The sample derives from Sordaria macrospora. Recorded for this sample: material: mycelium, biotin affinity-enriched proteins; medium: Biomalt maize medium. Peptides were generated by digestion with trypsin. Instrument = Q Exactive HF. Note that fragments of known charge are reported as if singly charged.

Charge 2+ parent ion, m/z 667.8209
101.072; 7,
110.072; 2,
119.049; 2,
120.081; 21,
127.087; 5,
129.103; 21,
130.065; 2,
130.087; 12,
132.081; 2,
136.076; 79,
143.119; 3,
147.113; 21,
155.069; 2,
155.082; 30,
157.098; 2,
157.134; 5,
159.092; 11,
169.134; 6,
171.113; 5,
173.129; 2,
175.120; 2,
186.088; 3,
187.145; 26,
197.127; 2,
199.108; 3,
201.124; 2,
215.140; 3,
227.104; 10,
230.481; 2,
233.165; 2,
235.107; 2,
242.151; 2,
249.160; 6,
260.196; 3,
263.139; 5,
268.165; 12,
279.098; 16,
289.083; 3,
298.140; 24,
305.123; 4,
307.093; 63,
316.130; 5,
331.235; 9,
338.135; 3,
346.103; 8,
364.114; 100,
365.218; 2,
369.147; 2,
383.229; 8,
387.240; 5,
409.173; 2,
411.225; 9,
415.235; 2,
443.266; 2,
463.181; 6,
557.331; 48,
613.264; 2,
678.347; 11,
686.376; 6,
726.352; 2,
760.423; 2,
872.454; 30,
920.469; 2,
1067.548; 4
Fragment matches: 129.10 [y1-H2O], 130.09 [y1-NH3], 136.08 [Y immonium], 147.11 [y1], 157.10 [internal GV], 159.09 [W immonium], 199.11 [internal EP-CO], 227.10 [internal EP], 260.20 [y2], 279.10 [a2], 289.08 [b2-H2O], 298.14 [internal PEA], 307.09 [b2], 316.13 [internal WE], 331.24 [y3], 346.10 [b3-H2O], 364.11 [b3], 411.23 [internal PEAI], 463.18 [b4], 557.33 [y5], 686.38 [y6], 872.45 [y7]
Proposed sequence: [Formyl]-DYGVWEPEAIK (prob. 85%)
Modifications: formylation on the N-terminus | Formula: C62H87N13O20 | Theoretical neutral mass: 1333.6190 Da | Precursor error: +6.2 ppm | Explained intensity: 69% | Cleavages seen: 8 of 10 | Protein's organism: Sordaria macrospora | Order not fixed by the main ion series: D1-Y2, P7-E8